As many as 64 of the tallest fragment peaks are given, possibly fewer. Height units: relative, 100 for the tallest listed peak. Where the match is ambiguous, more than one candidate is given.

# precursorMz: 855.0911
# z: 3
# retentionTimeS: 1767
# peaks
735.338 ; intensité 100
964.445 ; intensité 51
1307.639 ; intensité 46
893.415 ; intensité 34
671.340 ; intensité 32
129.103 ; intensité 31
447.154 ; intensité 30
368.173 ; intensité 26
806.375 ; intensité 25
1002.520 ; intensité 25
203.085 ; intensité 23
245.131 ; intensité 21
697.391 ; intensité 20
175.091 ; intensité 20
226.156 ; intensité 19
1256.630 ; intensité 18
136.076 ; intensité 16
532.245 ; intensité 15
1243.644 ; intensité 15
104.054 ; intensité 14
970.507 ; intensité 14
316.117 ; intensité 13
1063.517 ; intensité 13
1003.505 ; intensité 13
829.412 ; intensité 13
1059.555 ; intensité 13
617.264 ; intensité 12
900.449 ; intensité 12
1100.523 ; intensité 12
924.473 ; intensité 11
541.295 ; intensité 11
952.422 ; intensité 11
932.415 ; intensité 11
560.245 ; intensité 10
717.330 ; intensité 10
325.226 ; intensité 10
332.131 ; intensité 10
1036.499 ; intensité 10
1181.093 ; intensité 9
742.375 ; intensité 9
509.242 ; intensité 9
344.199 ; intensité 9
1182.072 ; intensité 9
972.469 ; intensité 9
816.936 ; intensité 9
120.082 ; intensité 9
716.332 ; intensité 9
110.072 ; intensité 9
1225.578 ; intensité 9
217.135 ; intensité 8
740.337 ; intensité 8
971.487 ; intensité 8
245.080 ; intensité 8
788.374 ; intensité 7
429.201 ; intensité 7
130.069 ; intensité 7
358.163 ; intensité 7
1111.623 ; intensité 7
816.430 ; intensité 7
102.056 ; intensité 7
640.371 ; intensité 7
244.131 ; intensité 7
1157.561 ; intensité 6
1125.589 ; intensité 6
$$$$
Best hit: MAEDLGVDTPKVPFVASAPEAM[Oxidation]SGK [99%]
PTMs: oxidation on M22
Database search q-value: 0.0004
Measured neutral mass: 2562.251 Da
Termini: one end was not made by the enzyme
Residues whose order the peaks leave open: M1-A2, D8-T9, P10-K11, P13-F14, P19-E20, A21-K25
What each peak is: 102.056 is imm E | 104.054 is imm M | 120.082 is imm F | 129.103 is y1-H2O | 175.091 is a2 | 203.085 is b2 | 217.135 is int PF-CO | 226.156 is int PK | 245.080 is int ED | 245.131 is int PF | 316.117 is int AED | 325.226 is int PKV | 332.131 is b3 | 344.199 is int VPF | 358.163 is int EDL | 368.173 is y7 2+ | 429.201 is int AEDL | 447.154 is b4 | 509.242 is y5 | 532.245 is a5 | 560.245 is b5 | 617.264 is b6 | 671.340 is y7-CH4SO | 716.332 is b7 | 717.330 is y7-H2O | 735.338 is y7 | 742.375 is b14-NH3 2+ | 788.374 is y8-H2O | 806.375 is y8 | 816.430 is y16 2+ | 816.936 is y16 2+ isotope | 829.412 is y9-CH4SO | 893.415 is y9 | 900.449 is y10-CH4SO | 924.473 is y18 2+ | 932.415 is b9 | 964.445 is y10 | 1002.520 is y20 2+ | 1063.517 is y11 | 1157.561 is b11 | 1181.093 is y23 2+ | 1243.644 is y13-CH4SO | 1256.630 is b12 | 1307.639 is y13

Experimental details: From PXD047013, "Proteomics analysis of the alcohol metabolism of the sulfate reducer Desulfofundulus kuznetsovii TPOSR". Species: Desulfofundulus sp. TPOSR. The sample: strain: TPOSR (DSM 110707); genome: GCF_011393055.1; material: cells; treatment: methanol (20 mM) as electron donor; time: mid-exponential phase. Proteins were subjected to digestion with trypsin. Recorded with HCD fragmentation (instrument: Orbitrap Exploris 480).